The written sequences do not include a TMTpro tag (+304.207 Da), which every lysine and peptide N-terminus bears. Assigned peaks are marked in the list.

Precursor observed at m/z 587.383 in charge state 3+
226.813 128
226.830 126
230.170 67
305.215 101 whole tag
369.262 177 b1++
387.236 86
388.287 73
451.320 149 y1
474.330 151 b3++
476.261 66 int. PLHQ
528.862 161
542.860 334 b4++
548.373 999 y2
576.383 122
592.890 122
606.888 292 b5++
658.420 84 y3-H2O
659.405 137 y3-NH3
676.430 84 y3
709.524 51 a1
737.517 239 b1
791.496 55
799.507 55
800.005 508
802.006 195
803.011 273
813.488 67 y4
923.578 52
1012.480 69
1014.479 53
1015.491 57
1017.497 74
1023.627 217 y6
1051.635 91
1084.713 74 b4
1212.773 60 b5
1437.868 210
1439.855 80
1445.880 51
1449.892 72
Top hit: KPLHQPK
Match confidence: firm, 99%
Runners-up: -
Mods: only the fixed ones; Calculated monoisotopic mass: 1759.1290 Da; Explained intensity: 54%; Bonds covered: 5 of 6; Measured neutral mass: 1759.127 Da

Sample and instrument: Digestion enzyme: trypsin. Instrument: Orbitrap Fusion Lumos.